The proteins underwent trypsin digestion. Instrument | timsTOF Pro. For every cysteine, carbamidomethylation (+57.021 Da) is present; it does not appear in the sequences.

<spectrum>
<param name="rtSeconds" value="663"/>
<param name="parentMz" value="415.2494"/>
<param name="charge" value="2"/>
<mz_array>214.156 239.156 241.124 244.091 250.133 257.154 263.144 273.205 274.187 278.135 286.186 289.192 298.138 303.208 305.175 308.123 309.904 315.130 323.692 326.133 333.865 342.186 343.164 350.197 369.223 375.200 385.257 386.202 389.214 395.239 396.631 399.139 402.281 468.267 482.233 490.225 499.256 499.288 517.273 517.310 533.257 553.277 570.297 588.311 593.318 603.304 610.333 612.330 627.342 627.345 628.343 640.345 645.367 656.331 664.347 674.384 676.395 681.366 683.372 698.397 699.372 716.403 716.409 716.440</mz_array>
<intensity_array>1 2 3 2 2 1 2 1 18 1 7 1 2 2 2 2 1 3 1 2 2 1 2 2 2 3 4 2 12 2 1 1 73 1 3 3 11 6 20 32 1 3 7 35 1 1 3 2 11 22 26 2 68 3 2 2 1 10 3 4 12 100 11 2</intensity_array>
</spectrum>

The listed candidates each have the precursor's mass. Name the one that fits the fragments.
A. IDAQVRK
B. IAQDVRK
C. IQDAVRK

Select B (IAQDVRK).

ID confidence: 0.99
Explained peaks:
- 244.091: internal QD
- 286.186: y2-NH3
- 303.208: y2
- 315.130: internal AQD
- 350.197: y6-NH3++
- 385.257: y3-NH3
- 402.281: y3
- 517.310: y4
- 628.343: y5-NH3
- 645.367: y5
- 683.372: b6
- 698.397: y6-H2O
- 699.372: y6-NH3
- 716.403: y6